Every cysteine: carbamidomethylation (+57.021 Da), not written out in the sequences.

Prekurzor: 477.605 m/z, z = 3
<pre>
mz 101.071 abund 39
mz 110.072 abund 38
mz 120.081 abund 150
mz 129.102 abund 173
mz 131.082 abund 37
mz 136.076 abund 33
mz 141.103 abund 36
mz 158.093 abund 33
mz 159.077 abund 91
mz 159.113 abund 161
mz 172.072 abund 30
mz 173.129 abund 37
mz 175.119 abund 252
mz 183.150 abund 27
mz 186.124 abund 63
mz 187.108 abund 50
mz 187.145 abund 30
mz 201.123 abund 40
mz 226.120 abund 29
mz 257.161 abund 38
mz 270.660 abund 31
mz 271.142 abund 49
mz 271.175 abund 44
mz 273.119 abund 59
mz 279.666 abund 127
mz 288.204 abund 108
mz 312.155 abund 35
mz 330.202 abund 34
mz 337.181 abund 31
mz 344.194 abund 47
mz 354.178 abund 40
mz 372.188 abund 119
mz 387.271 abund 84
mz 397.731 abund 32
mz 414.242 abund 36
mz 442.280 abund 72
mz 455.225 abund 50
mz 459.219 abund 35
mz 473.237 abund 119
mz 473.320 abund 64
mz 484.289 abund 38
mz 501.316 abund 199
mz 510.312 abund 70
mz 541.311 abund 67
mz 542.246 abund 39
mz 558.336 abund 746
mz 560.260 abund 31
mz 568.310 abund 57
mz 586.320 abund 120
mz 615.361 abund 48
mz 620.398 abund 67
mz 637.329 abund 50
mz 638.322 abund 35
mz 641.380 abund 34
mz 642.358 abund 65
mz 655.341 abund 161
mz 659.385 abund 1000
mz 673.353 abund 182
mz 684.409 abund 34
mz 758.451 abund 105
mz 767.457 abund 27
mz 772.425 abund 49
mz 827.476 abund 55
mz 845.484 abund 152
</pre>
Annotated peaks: 101.071 is a2, 131.082 is TG-CO internal, 158.093 is y1-NH3, 159.077 is TG internal, 159.113 is SV-CO internal, 172.072 is GN internal, 173.129 is IS-CO internal, 175.119 is y1, 186.124 is GK internal, 187.108 is SV internal, 201.123 is IS internal, 257.161 is b3, 271.142 is GNV internal, 271.175 is y2-NH3, 273.119 is TGN internal, 288.204 is y2, 337.181 is b7++, 344.194 is a4, 354.178 is b4-H2O, 372.188 is b4, 387.271 is y3, 414.242 is y8-H2O++, 455.225 is b5-H2O, 473.237 is b5, 484.289 is y4-NH3, 501.316 is y4, 541.311 is y5-NH3, 558.336 is y5, 568.310 is b6-H2O, 586.320 is b6, 641.380 is y6-H2O, 642.358 is y6-NH3, 655.341 is b7-H2O, 659.385 is y6, 673.353 is b7, 758.451 is y7, 772.425 is b8, 827.476 is y8-H2O, 845.484 is y8
Proposed peptide: AGKDTISVTGNVLR (prob. 99%)
Calculated mass: 1429.7889 Da
Explained intensity: 78%
Cleavages seen: 11 of 13
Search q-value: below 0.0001
Neutral mass: 1429.793 Da
Stretches of unproven order: A1-K3

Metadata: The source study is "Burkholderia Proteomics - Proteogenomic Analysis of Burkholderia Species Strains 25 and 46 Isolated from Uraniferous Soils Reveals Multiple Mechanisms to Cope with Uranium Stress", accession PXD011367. Material from Burkholderia sp. H5.7(2011) was analysed. Experimental condition: strain: SRS-46; genome: SAMN08567954; material: cells; treatment: untreated (no uranium); dose: 0 µM uranium; time: 1 day; medium: 4 M medium with 0.04% yeast extract. The proteins underwent trypsin digestion. Note that the instrument was Q Exactive.